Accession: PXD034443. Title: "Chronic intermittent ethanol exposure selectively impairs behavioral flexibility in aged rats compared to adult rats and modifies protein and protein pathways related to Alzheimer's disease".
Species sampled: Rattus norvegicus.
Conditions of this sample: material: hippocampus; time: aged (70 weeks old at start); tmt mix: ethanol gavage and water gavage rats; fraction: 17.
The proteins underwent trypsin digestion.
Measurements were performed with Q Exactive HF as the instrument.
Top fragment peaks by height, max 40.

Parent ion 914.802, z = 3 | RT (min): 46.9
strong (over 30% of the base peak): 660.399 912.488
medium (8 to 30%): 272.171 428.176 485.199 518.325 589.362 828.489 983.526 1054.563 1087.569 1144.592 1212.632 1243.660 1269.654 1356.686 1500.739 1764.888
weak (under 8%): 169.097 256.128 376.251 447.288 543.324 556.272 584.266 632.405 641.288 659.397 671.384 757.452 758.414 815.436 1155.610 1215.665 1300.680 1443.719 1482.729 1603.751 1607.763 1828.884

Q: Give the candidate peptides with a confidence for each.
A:
* [TMTpro]-AAAAAPASGNGVGSSGGTAAPGSGAGTLPR, very likely

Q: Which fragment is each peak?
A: 169.097 is int AP, 256.128 is int PAS, 272.171 is y2, 376.251 is b1, 447.288 is b2, 518.325 is b3, 543.324 is y5, 589.362 is b4, 632.405 is a5, 660.399 is b5, 671.384 is y7, 757.452 is b6, 758.414 is y8, 815.436 is y9, 828.489 is b7, 912.488 is y10, 983.526 is y11, 1054.563 is y12, 1155.610 is y13, 1212.632 is y14, 1269.654 is y15, 1356.686 is y16, 1443.719 is y17, 1482.729 is y18-H2O, 1500.739 is y18

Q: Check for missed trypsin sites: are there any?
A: Zero missed sites.

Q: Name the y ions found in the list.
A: y2, y5, y7, y8, y9, y10, y11, y12, y13, y14, y15, y16, y17 and y18.

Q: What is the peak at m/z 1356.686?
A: The peak at m/z 1356.686 belongs to y16, i.e. the last 16 residues (SGGTAAPGSGAGTLPR), charge 1+.

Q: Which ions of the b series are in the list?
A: b1, b2, b3, b4, b5, b6 and b7.